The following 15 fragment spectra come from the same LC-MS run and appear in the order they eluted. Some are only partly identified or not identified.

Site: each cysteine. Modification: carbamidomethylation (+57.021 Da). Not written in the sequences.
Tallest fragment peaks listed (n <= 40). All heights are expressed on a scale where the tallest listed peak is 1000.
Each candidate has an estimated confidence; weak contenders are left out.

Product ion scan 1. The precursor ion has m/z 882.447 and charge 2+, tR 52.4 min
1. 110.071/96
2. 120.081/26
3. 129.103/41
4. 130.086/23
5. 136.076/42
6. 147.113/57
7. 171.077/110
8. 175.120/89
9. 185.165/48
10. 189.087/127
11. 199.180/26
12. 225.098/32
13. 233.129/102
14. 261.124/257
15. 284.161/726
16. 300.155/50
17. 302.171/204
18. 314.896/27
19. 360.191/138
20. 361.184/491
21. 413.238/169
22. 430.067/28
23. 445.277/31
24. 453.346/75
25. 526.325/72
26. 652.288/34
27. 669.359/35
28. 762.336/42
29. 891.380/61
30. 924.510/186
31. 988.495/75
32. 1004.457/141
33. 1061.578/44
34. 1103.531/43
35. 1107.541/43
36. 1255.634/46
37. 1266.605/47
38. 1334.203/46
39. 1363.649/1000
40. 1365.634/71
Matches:
1. STLVPYVIEQTGN[Deamidated]GER [0.99]
Chemical formula: C76H122N20O28
Monoisotopic mass: 1762.8737 Da
Bonds covered: 10 of 15
Source protein: ATP-dependent Clp protease proteolytic subunit (clpP, S6A8C4)
Location: 2-17
Residues the ladder does not order: S1-T2, Q10-N13, G14-E15
Annotated peaks: 136.076 [imm Y], 171.077 [b2-H2O], 175.120 [y1], 189.087 [b2], 233.129 [int PY-CO], 261.124 [int PY], 284.161 [b3-H2O], 302.171 [b3], 360.191 [int VPY], 361.184 [y3], 762.336 [y7], 891.380 [y8], 1004.457 [y9], 1103.531 [y10], 1266.605 [y11], 1363.649 [y12]

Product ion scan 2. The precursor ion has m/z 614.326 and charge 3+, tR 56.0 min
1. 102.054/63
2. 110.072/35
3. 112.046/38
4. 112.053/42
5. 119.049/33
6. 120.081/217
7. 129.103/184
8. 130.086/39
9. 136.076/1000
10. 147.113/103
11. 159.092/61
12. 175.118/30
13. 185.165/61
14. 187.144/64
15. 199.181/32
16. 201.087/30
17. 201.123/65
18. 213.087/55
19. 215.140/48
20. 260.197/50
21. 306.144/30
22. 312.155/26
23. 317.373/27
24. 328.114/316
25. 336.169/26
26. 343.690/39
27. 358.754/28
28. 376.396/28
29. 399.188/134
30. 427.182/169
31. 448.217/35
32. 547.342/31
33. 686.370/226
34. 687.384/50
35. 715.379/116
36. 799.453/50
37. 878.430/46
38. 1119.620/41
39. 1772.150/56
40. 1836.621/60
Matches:
1. KMAIEAAYYLPDDVLK picked at isotope +1 [0.90]
Chemical formula: C85H134N18O25S
Monoisotopic mass: 1838.9488 Da
Bonds covered: 6 of 15
Source protein: Fumarate hydratase (TPE_2044, S6A161)
Location: 15-30
Residues the ladder does not order: K1-A7, P11-V14
Annotated peaks: 102.054 [imm E], 129.103 [y1-H2O], 130.086 [y1-NH3], 136.076 [imm Y], 147.113 [y1], 201.087 [int EA], 213.087 [int PD], 260.197 [y2], 306.144 [int AAY], 328.114 [int PDD], 343.690 [y6++], 427.182 [int PDDV], 686.370 [y6], 687.384 [a7], 715.379 [b7], 799.453 [y7], 878.430 [b8]

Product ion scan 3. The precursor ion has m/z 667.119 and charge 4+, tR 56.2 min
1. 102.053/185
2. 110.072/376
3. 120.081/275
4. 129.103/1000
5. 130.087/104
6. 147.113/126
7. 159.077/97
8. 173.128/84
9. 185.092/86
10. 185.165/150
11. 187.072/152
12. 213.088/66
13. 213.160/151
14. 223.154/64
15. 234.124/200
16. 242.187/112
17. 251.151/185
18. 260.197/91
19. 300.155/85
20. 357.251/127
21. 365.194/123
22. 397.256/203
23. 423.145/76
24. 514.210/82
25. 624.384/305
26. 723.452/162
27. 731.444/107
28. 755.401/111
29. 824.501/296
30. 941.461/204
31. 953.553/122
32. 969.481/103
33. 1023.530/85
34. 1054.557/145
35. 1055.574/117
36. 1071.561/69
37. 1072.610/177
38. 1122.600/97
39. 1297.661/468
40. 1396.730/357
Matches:
1. DALKPDSVDLKDVITTETVNLHLK picked at isotope +1 [0.99]
Chemical formula: C117H198N30O40
Monoisotopic mass: 2663.4382 Da
Bonds covered: 12 of 23
Source protein: PTS system transporter subunit IIA (TPE_0440, S6A2S9)
Location: 5-28
Residues the ladder does not order: D1-A2, K4-D9, L10-D12, I14-T16, N20-L21
Annotated peaks: 110.072 [imm H], 129.103 [y1-H2O], 130.087 [y1-NH3], 147.113 [y1], 159.077 [a2], 185.092 [int PD-CO], 185.165 [int VI-CO], 187.072 [b2], 213.088 [int PD], 213.160 [int VI], 223.154 [int LH-CO], 242.187 [y2-H2O], 251.151 [int LH], 260.197 [y2], 300.155 [b3], 365.194 [int NLH], 397.256 [y3], 624.384 [y5], 723.452 [y6], 824.501 [y7], 941.461 [b9], 953.553 [y8], 1297.661 [b12], 1396.730 [b13]

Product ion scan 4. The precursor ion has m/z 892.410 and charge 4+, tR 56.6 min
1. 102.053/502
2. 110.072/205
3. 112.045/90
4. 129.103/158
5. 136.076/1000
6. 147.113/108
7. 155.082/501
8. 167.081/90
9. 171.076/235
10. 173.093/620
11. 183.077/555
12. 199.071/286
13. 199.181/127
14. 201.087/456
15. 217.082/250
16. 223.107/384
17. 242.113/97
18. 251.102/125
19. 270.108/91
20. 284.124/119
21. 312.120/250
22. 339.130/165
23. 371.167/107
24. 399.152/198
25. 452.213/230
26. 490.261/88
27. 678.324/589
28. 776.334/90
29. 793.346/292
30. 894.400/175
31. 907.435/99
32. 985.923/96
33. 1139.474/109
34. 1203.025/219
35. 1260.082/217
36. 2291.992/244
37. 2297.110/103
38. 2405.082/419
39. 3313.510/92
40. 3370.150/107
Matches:
1. EAESYDGPSIIIAYSHCINHGINMTN[Deamidated]GMTNQK [0.90]
Chemical formula: C150H232N42O53S3
Monoisotopic mass: 3565.5912 Da
Bonds covered: 10 of 31
Source protein: Pyruvate ferredoxin/flavodoxin oxidoreductase (TPE_0803, S6A867)
Location: 1064-1095
Residues the ladder does not order: E1-A2, E3-I11, A13-S15, H16-I22, N23-M24, G27-M28, T29-Q31
Annotated peaks: 102.053 [a1], 110.072 [imm H], 129.103 [y1-H2O], 136.076 [imm Y], 147.113 [y1], 155.082 [int GP], 173.093 [a2], 183.077 [b2-H2O], 199.071 [int ES-H2O], 201.087 [b2], 217.082 [int ES], 223.107 [int SY-CO], 242.113 [int GPS], 251.102 [int SY], 270.108 [int DGP], 312.120 [b3-H2O], 399.152 [b4-H2O], 490.261 [y4], 678.324 [y6], 776.334 [y7-NH3], 793.346 [y7], 894.400 [y8], 985.923 [y17++], 1139.474 [y10], 2291.992 [y20], 2405.082 [y21]

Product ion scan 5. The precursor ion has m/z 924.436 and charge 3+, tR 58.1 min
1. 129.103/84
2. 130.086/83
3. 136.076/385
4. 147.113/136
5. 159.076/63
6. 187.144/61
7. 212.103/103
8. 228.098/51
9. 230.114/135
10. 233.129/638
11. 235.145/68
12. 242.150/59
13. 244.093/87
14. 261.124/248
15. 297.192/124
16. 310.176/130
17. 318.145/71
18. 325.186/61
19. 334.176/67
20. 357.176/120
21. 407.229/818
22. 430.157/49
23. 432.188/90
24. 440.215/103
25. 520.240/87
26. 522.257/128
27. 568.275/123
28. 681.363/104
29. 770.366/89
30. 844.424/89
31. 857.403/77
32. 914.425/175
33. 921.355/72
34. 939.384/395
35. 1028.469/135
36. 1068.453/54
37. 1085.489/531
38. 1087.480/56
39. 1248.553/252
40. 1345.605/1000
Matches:
1. SDSFIFLLGAGASCDAHIPISSDMMK picked at isotope +1 [0.25]
2. KASLYNHFESRDAM[Oxidation]YAATLAHCAK [0.10]
Annotated peaks, taking the likeliest candidate: 129.103 [y1-H2O], 130.086 [y1-NH3], 147.113 [y1], 261.124 [y2-NH3], 1028.469 [y20-H2O++]

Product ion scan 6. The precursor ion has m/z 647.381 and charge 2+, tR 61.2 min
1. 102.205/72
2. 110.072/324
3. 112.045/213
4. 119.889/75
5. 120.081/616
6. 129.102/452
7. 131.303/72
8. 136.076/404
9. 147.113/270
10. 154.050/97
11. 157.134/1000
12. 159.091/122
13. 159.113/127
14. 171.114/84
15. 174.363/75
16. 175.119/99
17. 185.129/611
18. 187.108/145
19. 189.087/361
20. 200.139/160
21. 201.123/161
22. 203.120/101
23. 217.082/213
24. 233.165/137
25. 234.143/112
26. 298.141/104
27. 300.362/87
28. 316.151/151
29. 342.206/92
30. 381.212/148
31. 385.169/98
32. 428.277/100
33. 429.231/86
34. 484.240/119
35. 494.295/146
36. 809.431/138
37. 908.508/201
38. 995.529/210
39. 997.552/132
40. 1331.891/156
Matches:
1. AIISVESVLFSK picked at isotope +1 [0.99]
Chemical formula: C60H101N13O18
Monoisotopic mass: 1291.7388 Da
Bonds covered: 8 of 11
Source protein: Metal dependent phosphohydrolase (TPE_2528, S5ZX20)
Location: 215-226
Residues the ladder does not order: A1-I2, E6-V8
Annotated peaks: 120.081 [imm F], 129.102 [y1-H2O], 147.113 [y1], 157.134 [a2], 159.113 [int SV-CO], 185.129 [b2], 187.108 [int SV], 189.087 [int ES-CO], 201.123 [int IS], 217.082 [int ES], 234.143 [y2], 298.141 [int SVE-H2O], 316.151 [int SVE], 381.212 [y3], 429.231 [int ISVE], 494.295 [y4], 809.431 [y7], 908.508 [y8], 995.529 [y9]

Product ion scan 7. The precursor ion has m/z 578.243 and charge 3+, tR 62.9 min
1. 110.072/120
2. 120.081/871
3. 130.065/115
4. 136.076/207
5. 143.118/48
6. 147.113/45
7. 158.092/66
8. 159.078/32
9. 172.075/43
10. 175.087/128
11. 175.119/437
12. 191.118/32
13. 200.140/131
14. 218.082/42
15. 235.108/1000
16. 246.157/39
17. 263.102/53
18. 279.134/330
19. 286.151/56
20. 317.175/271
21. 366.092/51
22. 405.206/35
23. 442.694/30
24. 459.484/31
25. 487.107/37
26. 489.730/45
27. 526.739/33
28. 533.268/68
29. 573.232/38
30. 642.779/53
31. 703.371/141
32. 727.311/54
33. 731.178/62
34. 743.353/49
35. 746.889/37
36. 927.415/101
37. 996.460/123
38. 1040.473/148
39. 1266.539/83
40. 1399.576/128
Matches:
1. DFADEDIWGIQTER with a calcium ion in place of two protons (+37.947 Da); the site is not settled [0.90]
Source protein: Flagellar filament outer layer protein (flaA, S6A3W7)
Location: 293-306
Annotated peaks: 120.081 [imm F], 158.092 [y1-NH3], 175.119 [y1], 235.108 [a2], 263.102 [b2], 286.151 [y2-H2O], 405.206 [y3], 533.268 [y4], 642.779 [y10++], 703.371 [y6], 731.178 [b6], 1266.539 [y10-H2O], 1399.576 [y11]

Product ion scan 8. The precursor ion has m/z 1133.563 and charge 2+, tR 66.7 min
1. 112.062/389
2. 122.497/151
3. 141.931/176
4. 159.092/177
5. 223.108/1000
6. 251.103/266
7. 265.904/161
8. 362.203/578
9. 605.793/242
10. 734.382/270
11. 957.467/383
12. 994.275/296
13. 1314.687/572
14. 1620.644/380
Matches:
1. SYTPAGTGESPLAAIDSWVNTK picked at isotope +1 [0.60]
Annotated peaks: 159.092 [imm W], 223.108 [a2], 251.103 [b2], 362.203 [y3], 734.382 [y6], 957.467 [y19++], 1314.687 [y12]

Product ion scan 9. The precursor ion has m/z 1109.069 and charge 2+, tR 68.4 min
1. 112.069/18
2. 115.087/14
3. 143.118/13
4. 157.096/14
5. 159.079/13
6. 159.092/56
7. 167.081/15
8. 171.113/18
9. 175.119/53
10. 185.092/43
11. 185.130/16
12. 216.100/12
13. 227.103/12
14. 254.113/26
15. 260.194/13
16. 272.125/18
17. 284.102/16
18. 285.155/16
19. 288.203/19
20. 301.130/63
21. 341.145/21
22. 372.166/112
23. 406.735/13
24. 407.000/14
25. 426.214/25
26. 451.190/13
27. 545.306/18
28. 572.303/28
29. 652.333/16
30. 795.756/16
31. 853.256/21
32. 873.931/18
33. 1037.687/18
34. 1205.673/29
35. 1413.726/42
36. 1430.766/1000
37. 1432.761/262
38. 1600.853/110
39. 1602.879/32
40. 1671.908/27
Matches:
1. GEPSSSAGIPESFNVLVQELR picked at isotope +1 [0.90]
Chemical formula: C96H154N26O34
Monoisotopic mass: 2215.1121 Da
Bonds covered: 5 of 20
Source protein: DNA-directed RNA polymerase subunit beta (rpoB, S6A7Z5)
Location: 1132-1152
Residues the ladder does not order: G1-S6, A7-I9, P10-V17, Q18-E19
Annotated peaks: 143.118 [int GI-CO], 157.096 [int PS-CO], 159.079 [a2], 167.081 [int PS-H2O], 171.113 [int GI], 175.119 [y1], 185.092 [int PS], 216.100 [int SAG], 227.103 [int EP], 254.113 [int PSS-H2O], 272.125 [int PSS], 288.203 [y2], 545.306 [y4], 1430.766 [y12], 1671.908 [y15]

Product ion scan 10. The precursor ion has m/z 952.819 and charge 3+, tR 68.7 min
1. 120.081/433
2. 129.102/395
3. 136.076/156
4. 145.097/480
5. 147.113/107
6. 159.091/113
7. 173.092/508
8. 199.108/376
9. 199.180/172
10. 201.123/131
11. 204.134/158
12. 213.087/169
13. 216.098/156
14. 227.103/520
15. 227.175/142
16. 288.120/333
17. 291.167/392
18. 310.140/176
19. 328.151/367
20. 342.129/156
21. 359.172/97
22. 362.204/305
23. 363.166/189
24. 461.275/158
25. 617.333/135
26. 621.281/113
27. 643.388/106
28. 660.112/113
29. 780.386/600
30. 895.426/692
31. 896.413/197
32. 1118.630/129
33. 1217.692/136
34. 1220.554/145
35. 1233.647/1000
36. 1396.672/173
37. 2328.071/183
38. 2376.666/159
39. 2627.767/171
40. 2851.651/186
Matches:
1. TADPETASLVTNFIYPLKN[Deamidated]GFDVASGK [0.90]
Chemical formula: C129H198N30O43
Monoisotopic mass: 2855.4229 Da
Bonds covered: 10 of 26
Source protein: Oligopeptide ABC transporter substrate-bindingprotein (TPE_2092, S6A4N0)
Location: 120-146
Residues the ladder does not order: T1-A2, P4-Y15, P16-K18, G20-D22
Annotated peaks: 120.081 [imm F], 129.102 [y1-H2O], 136.076 [imm Y], 145.097 [a2], 147.113 [y1], 173.092 [b2], 199.108 [int PE-CO], 201.123 [int SL], 204.134 [y2], 213.087 [int DP], 216.098 [int TN], 227.103 [int PE], 288.120 [b3], 291.167 [y3], 310.140 [int PET-H2O], 328.151 [int PET], 342.129 [int DPE], 362.204 [y4], 363.166 [int TNF], 461.275 [y5], 617.333 [y12++], 780.386 [y8], 895.426 [y9], 1233.647 [y12]

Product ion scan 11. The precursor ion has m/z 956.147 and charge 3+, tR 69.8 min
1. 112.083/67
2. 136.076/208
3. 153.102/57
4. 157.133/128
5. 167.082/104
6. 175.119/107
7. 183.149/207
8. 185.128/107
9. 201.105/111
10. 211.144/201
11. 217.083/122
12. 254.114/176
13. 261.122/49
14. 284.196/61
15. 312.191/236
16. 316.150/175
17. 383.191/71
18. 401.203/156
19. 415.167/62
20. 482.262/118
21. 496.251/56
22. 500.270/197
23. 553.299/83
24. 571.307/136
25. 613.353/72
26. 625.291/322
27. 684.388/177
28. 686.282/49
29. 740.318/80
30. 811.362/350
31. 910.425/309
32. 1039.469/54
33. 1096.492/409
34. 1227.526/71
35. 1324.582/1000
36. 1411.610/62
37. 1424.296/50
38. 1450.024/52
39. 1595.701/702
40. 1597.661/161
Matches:
1. ALSEVIAIYPITPSSPMGEVADEYSAR [0.99]
Chemical formula: C127H200N30O43S
Monoisotopic mass: 2865.4106 Da
Bonds covered: 17 of 26
Source protein: Pyruvate ferredoxin/flavodoxin oxidoreductase (TPE_0803, S6A867)
Location: 14-40
Residues the ladder does not order: A1-L2, S3-E4, I8-T12, P13-S14, Y24-A26
Annotated peaks: 136.076 [imm Y], 157.133 [a2], 175.119 [y1], 183.149 [int PI-CO], 185.128 [b2], 211.144 [int PI], 217.083 [int SE], 261.122 [int YP], 284.196 [int VIA], 312.191 [int PIT], 316.150 [int SEV], 383.191 [b4-H2O], 401.203 [b4], 415.167 [int PMGE], 482.262 [b5-H2O], 496.251 [y4], 500.270 [b5], 613.353 [b6], 625.291 [y5], 684.388 [b7], 740.318 [y6], 811.362 [y7], 910.425 [y8], 1039.469 [y9], 1096.492 [y10], 1227.526 [y11], 1324.582 [y12], 1411.610 [y13], 1595.701 [y15]

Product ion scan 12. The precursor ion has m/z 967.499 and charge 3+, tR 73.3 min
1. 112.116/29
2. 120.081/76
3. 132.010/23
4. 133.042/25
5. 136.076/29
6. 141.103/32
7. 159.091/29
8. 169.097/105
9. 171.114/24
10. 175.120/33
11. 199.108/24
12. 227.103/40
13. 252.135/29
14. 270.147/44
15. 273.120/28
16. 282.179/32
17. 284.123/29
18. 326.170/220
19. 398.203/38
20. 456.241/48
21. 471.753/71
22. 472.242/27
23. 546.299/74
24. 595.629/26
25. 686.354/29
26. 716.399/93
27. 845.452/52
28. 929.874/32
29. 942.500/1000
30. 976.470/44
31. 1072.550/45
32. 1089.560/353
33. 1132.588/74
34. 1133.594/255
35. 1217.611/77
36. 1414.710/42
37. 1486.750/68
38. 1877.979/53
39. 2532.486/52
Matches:
1. AN[Deamidated]GLVFTSGQLPLDPATGAFPEGIAAQTR [0.85]
Chemical formula: C129H202N34O42
Monoisotopic mass: 2899.4716 Da
Bonds covered: 10 of 28
Source protein: Endoribonuclease L-PSP (TPE_0422, S5ZY40)
Location: 23-51
Residues the ladder does not order: A1-V5, F6-Q10, P12-D14, P15-T17, G18-F20, G23-I24, A25-T28
Annotated peaks: 120.081 [imm F], 141.103 [int PA-CO], 169.097 [int PA], 171.114 [int GL], 175.120 [y1], 199.108 [int PE-CO], 227.103 [int PE], 252.135 [int PAT-H2O], 270.147 [int PAT], 273.120 [int SGQ], 284.123 [int DPA], 326.170 [int PLD], 398.203 [int PATGA], 456.241 [b5], 471.753 [y9++], 546.299 [y5], 686.354 [b7-H2O], 716.399 [y7], 845.452 [y8], 942.500 [y9], 976.470 [b10], 1072.550 [b11-NH3], 1089.560 [b11], 1217.611 [y12], 1414.710 [b14], 1486.750 [y15]

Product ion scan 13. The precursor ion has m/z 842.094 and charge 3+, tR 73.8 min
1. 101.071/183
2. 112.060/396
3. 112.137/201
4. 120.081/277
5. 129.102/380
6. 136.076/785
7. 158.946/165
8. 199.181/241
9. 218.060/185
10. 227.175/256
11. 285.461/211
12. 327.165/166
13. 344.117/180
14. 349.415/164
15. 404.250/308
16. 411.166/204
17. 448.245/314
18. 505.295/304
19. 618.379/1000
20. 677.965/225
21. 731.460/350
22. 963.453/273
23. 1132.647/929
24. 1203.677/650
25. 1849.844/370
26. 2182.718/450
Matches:
1. GCDVDQYAEGIIAGGSSIILTSAVK [0.90]
Chemical formula: C108H178N28O39S
Monoisotopic mass: 2523.2527 Da
Bonds covered: 7 of 24
Source protein: Membrane lipoprotein TmpC (TPE_1411, S6A3W3)
Location: 260-284
Residues the ladder does not order: G1-C2, D3-I12, G14-I18, S22-K25
Annotated peaks: 101.071 [imm Q], 129.102 [y1-H2O], 136.076 [imm Y], 199.181 [int II-CO], 218.060 [b2], 227.175 [int II], 404.250 [y4], 505.295 [y5], 618.379 [y6], 731.460 [y7], 1132.647 [y12], 1203.677 [y13]

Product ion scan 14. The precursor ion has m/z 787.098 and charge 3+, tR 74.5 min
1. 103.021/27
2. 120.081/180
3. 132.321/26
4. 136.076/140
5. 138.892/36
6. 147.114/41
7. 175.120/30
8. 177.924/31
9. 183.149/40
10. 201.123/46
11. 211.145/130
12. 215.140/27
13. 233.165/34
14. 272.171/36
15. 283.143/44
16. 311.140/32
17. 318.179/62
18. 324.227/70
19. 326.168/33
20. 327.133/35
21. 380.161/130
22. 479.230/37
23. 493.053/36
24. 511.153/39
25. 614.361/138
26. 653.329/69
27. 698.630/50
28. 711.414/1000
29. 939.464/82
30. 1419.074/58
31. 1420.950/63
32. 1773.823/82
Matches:
1. YFSVPLIIENSGDLVPSAAIPR picked at isotope +1 [0.60]
Annotated peaks: 120.081 [imm F], 136.076 [imm Y], 175.120 [y1], 183.149 [int PL-CO], 211.145 [int PL], 272.171 [y2], 283.143 [a2], 311.140 [b2], 324.227 [int PLI], 380.161 [b3-H2O], 479.230 [b4-H2O], 614.361 [y6], 711.414 [y7]

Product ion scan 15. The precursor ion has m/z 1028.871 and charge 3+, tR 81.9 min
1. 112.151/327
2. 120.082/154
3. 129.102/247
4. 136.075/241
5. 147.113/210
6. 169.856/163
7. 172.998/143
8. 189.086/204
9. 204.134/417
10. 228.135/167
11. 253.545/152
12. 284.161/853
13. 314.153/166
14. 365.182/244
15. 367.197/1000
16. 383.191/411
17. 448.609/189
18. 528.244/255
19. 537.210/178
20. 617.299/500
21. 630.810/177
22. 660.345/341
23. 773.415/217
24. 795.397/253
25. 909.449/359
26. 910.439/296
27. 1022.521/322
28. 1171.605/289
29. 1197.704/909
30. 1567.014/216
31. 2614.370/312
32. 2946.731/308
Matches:
1. STILNM[Oxidation]IGLIDTPTEGELFINNNSIYGK picked at isotope +1 [0.60]
2. STILNMIGLIDTP[Oxidation]TEGELFINNNSIYGK picked at isotope +1 [0.25]
Source protein: ABC transporter ATP-binding protein (TPE_1914, S6A0V6)
Location: 47-74
Annotated peaks, taking the likeliest candidate: 120.082 [imm F], 129.102 [y1-H2O], 136.075 [imm Y], 147.113 [y1], 189.086 [b2], 204.134 [y2], 284.161 [y5++], 367.197 [y3], 795.397 [y7], 909.449 [y8], 1022.521 [y9]

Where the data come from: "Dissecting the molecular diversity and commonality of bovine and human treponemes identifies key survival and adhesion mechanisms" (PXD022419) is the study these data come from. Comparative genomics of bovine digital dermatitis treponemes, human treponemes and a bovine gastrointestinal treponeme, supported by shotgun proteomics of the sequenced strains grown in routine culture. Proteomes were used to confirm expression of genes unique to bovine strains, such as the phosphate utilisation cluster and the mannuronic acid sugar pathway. Sample conditions: organism: Treponema pedis; material: cell pellet. Peptides were produced with trypsin as the protease. Run on Q Exactive.